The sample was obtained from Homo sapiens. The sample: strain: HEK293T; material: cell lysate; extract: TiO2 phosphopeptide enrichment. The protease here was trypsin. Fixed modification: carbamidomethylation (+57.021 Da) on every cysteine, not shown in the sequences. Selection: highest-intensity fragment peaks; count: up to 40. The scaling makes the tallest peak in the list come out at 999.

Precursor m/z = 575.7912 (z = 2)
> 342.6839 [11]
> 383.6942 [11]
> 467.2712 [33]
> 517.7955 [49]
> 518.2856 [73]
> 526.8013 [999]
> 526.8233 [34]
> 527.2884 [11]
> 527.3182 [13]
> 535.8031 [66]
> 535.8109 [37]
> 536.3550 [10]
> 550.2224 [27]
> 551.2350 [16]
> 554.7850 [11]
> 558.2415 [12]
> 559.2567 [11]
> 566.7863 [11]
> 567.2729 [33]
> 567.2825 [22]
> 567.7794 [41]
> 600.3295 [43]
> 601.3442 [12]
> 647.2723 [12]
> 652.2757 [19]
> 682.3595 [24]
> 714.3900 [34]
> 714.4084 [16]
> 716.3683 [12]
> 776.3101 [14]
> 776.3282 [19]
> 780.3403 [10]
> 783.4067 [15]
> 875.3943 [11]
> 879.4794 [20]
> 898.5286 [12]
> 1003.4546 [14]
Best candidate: RIS[+79.9663]QSQPVR (0.95)
Modified residues: phosphorylation on S3; Bonds covered: 3 of 8; Source protein: E3 ubiquitin-protein ligase UBR5 (UBR5, O95071); Residues the ladder does not order: R1-S3, Q4-S5, P7-R9
Peak identities:
- p-H3PO4++, 526.8013
- p-NH3++ isotope, 567.7794
- y6, 714.3900
- b4-H3PO4, 467.2712
- p-NH3++, 567.2729
- b6-H3PO4, 682.3595
- b5, 652.2757
- y7-H3PO4, 783.4067
- p-H2O++, 566.7863
- b6, 780.3403